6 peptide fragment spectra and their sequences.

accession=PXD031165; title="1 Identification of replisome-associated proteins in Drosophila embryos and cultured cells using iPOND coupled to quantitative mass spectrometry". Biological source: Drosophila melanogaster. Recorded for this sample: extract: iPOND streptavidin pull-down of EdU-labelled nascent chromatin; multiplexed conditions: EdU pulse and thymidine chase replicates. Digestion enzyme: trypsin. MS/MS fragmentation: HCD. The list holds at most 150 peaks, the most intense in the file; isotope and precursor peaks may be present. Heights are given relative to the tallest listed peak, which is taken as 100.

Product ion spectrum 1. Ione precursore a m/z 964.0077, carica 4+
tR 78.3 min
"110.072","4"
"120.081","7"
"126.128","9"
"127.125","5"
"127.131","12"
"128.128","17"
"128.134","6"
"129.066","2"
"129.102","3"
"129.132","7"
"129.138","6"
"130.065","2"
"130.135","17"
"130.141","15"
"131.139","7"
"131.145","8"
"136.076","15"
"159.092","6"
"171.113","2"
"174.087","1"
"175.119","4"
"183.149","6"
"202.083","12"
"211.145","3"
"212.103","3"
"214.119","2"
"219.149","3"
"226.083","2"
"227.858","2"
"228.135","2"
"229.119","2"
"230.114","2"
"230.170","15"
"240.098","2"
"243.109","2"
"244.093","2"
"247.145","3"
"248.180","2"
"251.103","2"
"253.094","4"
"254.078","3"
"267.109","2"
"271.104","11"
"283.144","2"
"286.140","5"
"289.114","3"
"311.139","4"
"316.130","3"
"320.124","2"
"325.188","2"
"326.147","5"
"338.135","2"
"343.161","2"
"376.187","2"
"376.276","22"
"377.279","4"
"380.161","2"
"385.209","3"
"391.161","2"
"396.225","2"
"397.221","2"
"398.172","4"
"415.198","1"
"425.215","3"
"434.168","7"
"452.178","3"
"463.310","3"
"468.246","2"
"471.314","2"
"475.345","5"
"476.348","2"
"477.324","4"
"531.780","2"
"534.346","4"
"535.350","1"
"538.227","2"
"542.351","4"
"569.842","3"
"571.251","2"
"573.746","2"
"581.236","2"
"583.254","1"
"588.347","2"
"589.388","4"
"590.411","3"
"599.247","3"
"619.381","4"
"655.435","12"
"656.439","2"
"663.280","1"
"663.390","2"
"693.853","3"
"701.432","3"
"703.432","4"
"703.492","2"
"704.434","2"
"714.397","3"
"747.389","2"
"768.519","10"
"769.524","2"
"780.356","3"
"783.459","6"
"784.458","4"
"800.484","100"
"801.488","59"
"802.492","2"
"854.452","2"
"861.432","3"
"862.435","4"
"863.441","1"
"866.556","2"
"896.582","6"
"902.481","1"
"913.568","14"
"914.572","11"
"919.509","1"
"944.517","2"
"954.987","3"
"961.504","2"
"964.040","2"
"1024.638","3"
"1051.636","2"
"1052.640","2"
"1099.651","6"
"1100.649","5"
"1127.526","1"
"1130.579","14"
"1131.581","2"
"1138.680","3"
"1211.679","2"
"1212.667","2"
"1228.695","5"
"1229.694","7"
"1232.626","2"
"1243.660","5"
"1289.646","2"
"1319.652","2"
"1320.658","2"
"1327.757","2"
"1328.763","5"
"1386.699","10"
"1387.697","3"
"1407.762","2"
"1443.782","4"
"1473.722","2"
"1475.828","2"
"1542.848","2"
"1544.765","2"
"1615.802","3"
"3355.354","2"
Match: [TMT6plex]-LQAILQQNVGADAAGAAGTGTVAASPGGSGSGADISNVLR selected as M+1 (90%)
Share of listed intensity explained: 26%; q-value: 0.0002
What each peak is: 175.119 y1, 588.347 y5, 701.432 y6, 944.517 y9, 1232.626 y13, 1289.646 y14, 1386.699 y15, 693.853 y15²⁺, 1473.722 y16, 1544.765 y17, 1615.802 y18, 471.314 b2, 542.351 b3, 655.435 b4, 768.519 b5, 896.582 b6, 1024.638 b7, 1138.680 b8, 230.170 whole tag, 126.128 tag reporter, 127.125 tag reporter, 127.131 tag reporter, 128.128 tag reporter, 128.134 tag reporter, 129.132 tag reporter, 129.138 tag reporter, 130.135 tag reporter, 130.141 tag reporter, 131.139 tag reporter, 131.145 tag reporter, 656.439 b4+i, 769.524 b5+i, 1387.697 y15+i

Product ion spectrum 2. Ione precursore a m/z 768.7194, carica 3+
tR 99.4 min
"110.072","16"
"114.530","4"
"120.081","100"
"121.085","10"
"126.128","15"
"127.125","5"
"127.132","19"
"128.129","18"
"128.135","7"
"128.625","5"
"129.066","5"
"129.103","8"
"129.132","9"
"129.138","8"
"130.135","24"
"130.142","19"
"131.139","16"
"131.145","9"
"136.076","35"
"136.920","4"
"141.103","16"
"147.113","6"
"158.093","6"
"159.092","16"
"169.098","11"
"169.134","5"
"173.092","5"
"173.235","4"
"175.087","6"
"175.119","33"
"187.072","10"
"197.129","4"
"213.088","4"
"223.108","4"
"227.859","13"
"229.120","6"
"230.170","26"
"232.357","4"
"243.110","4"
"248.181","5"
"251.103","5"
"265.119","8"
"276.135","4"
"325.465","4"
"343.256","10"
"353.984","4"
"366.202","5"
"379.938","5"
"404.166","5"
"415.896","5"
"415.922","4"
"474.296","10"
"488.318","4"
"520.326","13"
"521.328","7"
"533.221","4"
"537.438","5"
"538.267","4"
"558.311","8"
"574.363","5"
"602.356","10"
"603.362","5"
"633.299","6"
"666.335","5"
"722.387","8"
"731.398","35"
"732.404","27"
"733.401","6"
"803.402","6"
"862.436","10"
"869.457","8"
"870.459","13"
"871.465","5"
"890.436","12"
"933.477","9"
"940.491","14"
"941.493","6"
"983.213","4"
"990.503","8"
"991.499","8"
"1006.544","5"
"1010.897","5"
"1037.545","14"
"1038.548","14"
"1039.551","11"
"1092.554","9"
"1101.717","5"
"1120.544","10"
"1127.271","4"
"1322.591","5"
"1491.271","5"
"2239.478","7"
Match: [TMT6plex]-LMQEMAGEFPAFSDVFVR selected as M+1 (99%)
Share of listed intensity explained: 66%; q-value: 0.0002
What each peak is: 175.119 y1, 520.326 y4, 722.387 y6, 869.457 y7, 940.491 y8, 1037.545 y9, 343.256 b1, 474.296 b2, 602.356 b3, 731.398 b4, 862.436 b5, 933.477 b6, 990.503 b7, 158.093 y1-NH3, 574.363 a3, 129.066 internal-AG, 141.103 internal-PA-CO, 169.098 internal-PA, 187.072 internal-GE, 120.081 imm. F, 230.170 whole tag, 126.128 tag reporter, 127.125 tag reporter, 127.132 tag reporter, 128.129 tag reporter, 128.135 tag reporter, 129.132 tag reporter, 129.138 tag reporter, 130.135 tag reporter, 130.142 tag reporter, 131.139 tag reporter, 131.145 tag reporter, 121.085 imm. F+i, 521.328 y4+i, 603.362 b3+i, 732.404 b4+i, 733.401 b4+2i, 870.459 y7+i, 871.465 y7+2i, 941.493 y8+i, 991.499 b7+i, 1038.548 y9+i, 1039.551 y9+2i

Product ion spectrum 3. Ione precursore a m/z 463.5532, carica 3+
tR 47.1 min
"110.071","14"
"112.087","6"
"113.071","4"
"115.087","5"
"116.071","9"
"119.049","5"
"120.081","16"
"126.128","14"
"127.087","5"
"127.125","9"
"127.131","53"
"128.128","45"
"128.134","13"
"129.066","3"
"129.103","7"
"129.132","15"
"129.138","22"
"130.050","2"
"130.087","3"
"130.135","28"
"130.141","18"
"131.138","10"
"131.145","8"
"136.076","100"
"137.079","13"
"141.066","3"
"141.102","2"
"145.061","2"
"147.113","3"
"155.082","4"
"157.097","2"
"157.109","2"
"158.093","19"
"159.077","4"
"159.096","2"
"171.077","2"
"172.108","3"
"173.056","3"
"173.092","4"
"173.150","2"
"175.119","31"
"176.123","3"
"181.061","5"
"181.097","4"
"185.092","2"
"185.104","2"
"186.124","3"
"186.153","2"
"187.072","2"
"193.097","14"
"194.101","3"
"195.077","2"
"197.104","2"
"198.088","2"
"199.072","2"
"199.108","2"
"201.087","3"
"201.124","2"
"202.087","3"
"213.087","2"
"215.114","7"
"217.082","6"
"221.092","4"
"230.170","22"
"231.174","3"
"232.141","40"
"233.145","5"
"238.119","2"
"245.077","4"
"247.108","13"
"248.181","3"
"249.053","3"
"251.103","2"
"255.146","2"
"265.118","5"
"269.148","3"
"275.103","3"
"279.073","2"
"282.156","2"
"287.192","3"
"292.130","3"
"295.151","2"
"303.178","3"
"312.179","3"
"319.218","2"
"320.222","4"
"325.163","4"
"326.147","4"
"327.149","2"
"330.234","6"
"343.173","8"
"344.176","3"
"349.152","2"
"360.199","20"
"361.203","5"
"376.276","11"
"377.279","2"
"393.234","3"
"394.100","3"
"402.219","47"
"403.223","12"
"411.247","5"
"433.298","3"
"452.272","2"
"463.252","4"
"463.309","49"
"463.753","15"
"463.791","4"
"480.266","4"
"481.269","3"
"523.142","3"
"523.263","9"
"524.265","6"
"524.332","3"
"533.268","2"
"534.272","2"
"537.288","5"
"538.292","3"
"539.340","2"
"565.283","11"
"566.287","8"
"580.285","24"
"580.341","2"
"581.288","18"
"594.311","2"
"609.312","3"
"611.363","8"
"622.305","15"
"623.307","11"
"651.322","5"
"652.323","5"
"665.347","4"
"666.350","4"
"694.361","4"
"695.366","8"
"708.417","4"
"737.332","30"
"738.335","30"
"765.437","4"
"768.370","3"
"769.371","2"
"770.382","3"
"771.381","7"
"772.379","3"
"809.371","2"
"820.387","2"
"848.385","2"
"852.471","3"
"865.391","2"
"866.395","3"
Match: [TMT6plex]-GDYGDAGYQGR selected as M+1 (99%)
Share of listed intensity explained: 67%; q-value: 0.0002
What each peak is: 175.119 y1, 232.141 y2, 360.199 y3, 523.263 y4, 580.285 y5, 651.322 y6, 287.192 b1, 402.219 b2, 565.283 b3, 622.305 b4, 737.332 b5, 865.391 b7, 157.109 y1-H2O, 158.093 y1-NH3, 215.114 y2-NH3, 343.173 y3-NH3, 537.288 a3, 594.311 a4, 129.066 internal-AG, 145.061 internal-GD-CO, 159.077 internal-DA-CO, 173.056 internal-GD, 187.072 internal-DA, 193.097 internal-YG-CO, 221.092 internal-YG, 292.130 internal-YQ, 349.152 internal-GYQ, 112.087 imm. R-NH3, 136.076 imm. Y, 230.170 whole tag, 126.128 tag reporter, 127.125 tag reporter, 127.131 tag reporter, 128.128 tag reporter, 128.134 tag reporter, 129.132 tag reporter, 129.138 tag reporter, 130.135 tag reporter, 130.141 tag reporter, 131.138 tag reporter, 131.145 tag reporter, 137.079 imm. Y+i, 159.096 y1-NH3+i, 176.123 y1+i, 194.101 internal-YG-CO+i, 231.174 whole tag+i, 233.145 y2+i, 344.176 y3-NH3+i, 361.203 y3+i, 403.223 b2+i, 524.265 y4+i, 538.292 a3+i, 566.287 b3+i, 581.288 y5+i, 623.307 b4+i, 652.323 y6+i, 738.335 b5+i, 866.395 b7+i

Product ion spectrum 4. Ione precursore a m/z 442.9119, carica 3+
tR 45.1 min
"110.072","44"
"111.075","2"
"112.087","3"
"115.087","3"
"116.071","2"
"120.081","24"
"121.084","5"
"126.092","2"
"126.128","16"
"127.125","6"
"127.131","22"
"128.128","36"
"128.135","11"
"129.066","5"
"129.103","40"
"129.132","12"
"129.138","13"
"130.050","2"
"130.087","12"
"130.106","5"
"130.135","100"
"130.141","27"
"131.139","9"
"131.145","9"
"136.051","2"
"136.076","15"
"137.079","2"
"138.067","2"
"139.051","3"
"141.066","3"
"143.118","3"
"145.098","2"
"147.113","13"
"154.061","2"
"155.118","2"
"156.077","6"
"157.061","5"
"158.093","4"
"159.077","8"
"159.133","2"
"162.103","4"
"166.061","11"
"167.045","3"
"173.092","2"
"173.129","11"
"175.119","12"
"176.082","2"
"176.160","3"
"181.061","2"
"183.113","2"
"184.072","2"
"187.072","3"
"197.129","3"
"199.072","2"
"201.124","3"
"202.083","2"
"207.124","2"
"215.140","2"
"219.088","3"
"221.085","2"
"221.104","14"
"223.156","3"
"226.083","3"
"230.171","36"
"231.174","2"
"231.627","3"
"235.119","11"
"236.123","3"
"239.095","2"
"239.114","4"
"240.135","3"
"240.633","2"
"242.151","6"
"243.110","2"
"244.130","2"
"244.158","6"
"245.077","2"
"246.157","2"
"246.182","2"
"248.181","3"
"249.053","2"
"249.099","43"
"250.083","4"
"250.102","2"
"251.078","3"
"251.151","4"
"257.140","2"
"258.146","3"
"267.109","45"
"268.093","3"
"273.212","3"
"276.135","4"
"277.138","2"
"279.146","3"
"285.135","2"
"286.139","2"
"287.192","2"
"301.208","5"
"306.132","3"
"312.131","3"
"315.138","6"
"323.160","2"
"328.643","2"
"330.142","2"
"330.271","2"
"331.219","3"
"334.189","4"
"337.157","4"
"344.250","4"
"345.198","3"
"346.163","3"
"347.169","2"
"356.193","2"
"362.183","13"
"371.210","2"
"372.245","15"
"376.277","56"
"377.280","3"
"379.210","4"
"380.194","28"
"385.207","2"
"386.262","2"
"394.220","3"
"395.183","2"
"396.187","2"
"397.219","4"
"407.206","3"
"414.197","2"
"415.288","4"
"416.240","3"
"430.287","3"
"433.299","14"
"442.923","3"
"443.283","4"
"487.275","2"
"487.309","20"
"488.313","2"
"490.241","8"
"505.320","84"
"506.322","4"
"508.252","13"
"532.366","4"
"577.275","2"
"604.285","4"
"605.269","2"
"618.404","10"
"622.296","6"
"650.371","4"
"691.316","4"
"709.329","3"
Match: EHIQNSLEK[TMT6plex] (99%)
Share of listed intensity explained: 63%; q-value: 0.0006
What each peak is: 376.277 y1, 505.320 y2, 618.404 y3, 267.109 b2, 380.194 b3, 508.252 b4, 622.296 b5, 709.329 b6, 487.309 y2-H2O, 244.158 y2-H2O²⁺, 249.099 b2-H2O, 362.183 b3-H2O, 490.241 b4-H2O, 604.285 b5-H2O, 605.269 b5-NH3, 691.316 b6-H2O, 346.163 b6-H2O²⁺, 239.114 a2, 173.129 internal-SL-CO, 183.113 internal-SL-H2O, 184.072 internal-NS-H2O, 201.124 internal-SL, 202.083 internal-NS, 223.156 internal-HI-CO, 242.151 internal-IQ, 243.110 internal-QN, 251.151 internal-HI, 312.131 internal-QNS-H2O, 330.142 internal-QNS, 356.193 internal-IQN, 379.210 internal-HIQ, 110.072 imm. H, 230.171 whole tag, 126.128 tag reporter, 127.125 tag reporter, 127.131 tag reporter, 128.128 tag reporter, 128.135 tag reporter, 129.132 tag reporter, 129.138 tag reporter, 130.135 tag reporter, 130.141 tag reporter, 131.139 tag reporter, 131.145 tag reporter, 111.075 imm. H+i, 231.174 whole tag+i, 250.102 b2-H2O+i, 377.280 y1+i, 488.313 y2-H2O+i, 506.322 y2+i

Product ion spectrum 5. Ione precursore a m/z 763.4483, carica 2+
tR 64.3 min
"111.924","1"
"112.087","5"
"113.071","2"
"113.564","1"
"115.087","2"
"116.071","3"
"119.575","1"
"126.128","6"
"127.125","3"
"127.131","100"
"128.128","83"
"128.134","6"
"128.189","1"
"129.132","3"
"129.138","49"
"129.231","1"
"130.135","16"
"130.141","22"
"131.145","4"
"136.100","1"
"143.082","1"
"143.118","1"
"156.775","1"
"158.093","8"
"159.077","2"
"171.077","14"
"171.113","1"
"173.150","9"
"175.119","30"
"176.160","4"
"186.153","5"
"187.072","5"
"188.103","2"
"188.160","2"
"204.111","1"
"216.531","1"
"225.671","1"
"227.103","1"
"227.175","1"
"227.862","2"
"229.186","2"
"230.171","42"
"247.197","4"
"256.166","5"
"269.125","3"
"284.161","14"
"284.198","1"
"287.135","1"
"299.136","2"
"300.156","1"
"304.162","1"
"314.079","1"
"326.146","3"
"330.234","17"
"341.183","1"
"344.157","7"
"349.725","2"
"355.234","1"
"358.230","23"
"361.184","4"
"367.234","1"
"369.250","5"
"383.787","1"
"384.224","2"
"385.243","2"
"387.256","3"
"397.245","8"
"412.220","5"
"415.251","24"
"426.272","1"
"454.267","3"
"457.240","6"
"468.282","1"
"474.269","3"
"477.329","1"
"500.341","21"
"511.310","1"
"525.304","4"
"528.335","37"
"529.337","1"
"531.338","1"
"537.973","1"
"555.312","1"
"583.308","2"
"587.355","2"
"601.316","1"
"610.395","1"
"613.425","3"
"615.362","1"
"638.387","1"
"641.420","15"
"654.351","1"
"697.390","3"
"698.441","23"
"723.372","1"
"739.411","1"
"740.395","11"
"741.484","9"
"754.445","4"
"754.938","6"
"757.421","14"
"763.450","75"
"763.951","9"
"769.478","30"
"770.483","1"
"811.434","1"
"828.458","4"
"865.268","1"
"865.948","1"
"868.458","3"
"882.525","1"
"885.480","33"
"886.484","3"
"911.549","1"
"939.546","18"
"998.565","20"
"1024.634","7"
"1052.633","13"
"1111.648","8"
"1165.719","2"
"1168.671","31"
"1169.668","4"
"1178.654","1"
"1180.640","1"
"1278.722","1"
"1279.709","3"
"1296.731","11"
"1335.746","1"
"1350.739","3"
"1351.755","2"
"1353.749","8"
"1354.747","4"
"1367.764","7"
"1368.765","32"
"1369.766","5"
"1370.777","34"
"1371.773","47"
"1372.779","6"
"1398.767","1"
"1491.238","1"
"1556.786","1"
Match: [TMT6plex]-QGLIGAP[Oxidation]GLIGER (90%)
Share of listed intensity explained: 77%; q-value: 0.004
What each peak is: 175.119 y1, 304.162 y2, 361.184 y3, 474.269 y4, 587.355 y5, 757.421 y7, 828.458 y8, 885.480 y9, 998.565 y10, 1111.648 y11, 1168.671 y12, 358.230 b1, 415.251 b2, 528.335 b3, 641.420 b4, 698.441 b5, 769.478 b6, 882.525 b7, 939.546 b8, 1052.633 b9, 1165.719 b10, 158.093 y1-NH3, 287.135 y2-NH3, 344.157 y3-NH3, 457.240 y4-NH3, 739.411 y7-H2O, 740.395 y7-NH3, 811.434 y8-NH3, 868.458 y9-NH3, 397.245 b2-H2O, 511.310 b3-NH3, 330.234 a1, 387.256 a2, 500.341 a3, 613.425 a4, 741.484 a6, 911.549 a8, 1024.634 a9, 754.445 precursor-H2O²⁺, 754.938 precursor-NH3²⁺, 763.450 precursor²⁺, 143.082 internal-P[Oxidation]G-CO, 143.118 internal-GL-CO, 159.077 internal-GE-CO, 171.077 internal-P[Oxidation]G, 171.113 internal-GL, 187.072 internal-GE, 227.175 internal-LI, 284.161 internal-P[Oxidation]GL, 284.198 internal-GLI, 299.136 internal-GAP[Oxidation]G, 300.156 internal-IGE, 355.234 internal-LIGA, 454.267 internal-P[Oxidation]GLIG, 583.308 internal-P[Oxidation]GLIGE, 112.087 imm. R-NH3, 230.171 whole tag, 126.128 tag reporter, 127.125 tag reporter, 127.131 tag reporter, 128.128 tag reporter, 128.134 tag reporter, 129.132 tag reporter, 129.138 tag reporter, 130.135 tag reporter, 130.141 tag reporter, 131.145 tag reporter, 529.337 b3+i, 763.951 precursor²⁺+i, 770.483 b6+i, 886.484 y9+i, 1169.668 y12+i

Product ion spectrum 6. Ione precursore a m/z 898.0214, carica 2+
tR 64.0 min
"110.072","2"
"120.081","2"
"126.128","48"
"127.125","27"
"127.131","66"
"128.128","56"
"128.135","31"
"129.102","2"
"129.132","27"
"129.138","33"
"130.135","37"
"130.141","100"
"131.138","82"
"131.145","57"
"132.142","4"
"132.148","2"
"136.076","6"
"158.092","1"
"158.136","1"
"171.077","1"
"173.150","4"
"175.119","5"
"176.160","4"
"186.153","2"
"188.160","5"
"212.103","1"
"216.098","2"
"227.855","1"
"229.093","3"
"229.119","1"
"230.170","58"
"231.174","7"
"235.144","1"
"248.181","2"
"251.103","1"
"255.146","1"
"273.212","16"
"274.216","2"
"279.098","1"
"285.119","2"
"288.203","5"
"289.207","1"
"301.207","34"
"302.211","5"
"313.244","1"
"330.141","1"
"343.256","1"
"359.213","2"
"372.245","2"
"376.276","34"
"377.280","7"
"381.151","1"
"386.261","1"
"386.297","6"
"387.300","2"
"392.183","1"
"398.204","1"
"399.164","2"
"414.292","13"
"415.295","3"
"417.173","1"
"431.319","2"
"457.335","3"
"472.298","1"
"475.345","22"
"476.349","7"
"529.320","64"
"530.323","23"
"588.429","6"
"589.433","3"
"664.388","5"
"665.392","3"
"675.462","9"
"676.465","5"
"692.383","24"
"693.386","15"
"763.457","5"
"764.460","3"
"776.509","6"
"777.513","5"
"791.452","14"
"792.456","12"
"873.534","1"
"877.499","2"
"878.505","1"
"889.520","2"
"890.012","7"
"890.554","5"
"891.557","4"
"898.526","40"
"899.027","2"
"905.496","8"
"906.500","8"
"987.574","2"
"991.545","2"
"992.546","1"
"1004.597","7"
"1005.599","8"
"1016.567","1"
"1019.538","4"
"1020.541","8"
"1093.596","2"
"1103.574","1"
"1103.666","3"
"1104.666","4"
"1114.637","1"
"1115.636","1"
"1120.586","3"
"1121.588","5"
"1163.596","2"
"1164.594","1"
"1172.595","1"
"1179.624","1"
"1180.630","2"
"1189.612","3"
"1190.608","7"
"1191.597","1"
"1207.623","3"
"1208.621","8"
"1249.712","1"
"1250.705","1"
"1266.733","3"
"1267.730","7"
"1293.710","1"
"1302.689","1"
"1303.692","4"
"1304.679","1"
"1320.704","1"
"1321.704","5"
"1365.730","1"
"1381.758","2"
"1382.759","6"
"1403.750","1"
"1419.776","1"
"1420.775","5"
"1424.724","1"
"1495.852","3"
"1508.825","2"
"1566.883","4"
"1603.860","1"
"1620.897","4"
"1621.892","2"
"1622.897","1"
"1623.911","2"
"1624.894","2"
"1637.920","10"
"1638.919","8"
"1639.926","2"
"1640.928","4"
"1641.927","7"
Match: [TMT6plex]-AIDYVNNTSIVK[TMT6plex] (99%)
Share of listed intensity explained: 82%; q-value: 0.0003
What each peak is: 376.276 y1, 475.345 y2, 588.429 y3, 675.462 y4, 776.509 y5, 890.554 y6, 1004.597 y7, 1103.666 y8, 1266.733 y9, 1381.758 y10, 301.207 b1, 414.292 b2, 529.320 b3, 692.383 b4, 791.452 b5, 905.496 b6, 1019.538 b7, 1120.586 b8, 1207.623 b9, 1320.704 b10, 1419.776 b11, 457.335 y2-H2O, 873.534 y6-NH3, 987.574 y7-NH3, 1249.712 y9-NH3, 1189.612 b9-H2O, 1302.689 b10-H2O, 273.212 a1, 386.297 a2, 664.388 a4, 763.457 a5, 877.499 a6, 991.545 a7, 1179.624 a9, 216.098 internal-NT, 229.093 internal-NN, 229.119 internal-ID, 251.103 internal-DY-CO, 279.098 internal-DY, 330.141 internal-NNT, 392.183 internal-IDY, 417.173 internal-NNTS, 136.076 imm. Y, 230.170 whole tag, 126.128 tag reporter, 127.125 tag reporter, 127.131 tag reporter, 128.128 tag reporter, 128.135 tag reporter, 129.132 tag reporter, 129.138 tag reporter, 130.135 tag reporter, 130.141 tag reporter, 131.138 tag reporter, 131.145 tag reporter, 132.142 tag reporter+i, 132.148 tag reporter+i, 231.174 whole tag+i, 274.216 a1+i, 302.211 b1+i, 377.280 y1+i, 387.300 a2+i, 415.295 b2+i, 476.349 y2+i, 530.323 b3+i, 589.433 y3+i, 665.392 a4+i, 676.465 y4+i, 693.386 b4+i, 764.460 a5+i, 777.513 y5+i, 792.456 b5+i, 878.505 a6+i, 891.557 y6+i, 906.500 b6+i, 992.546 a7+i, 1005.599 y7+i, 1250.705 y9-NH3+i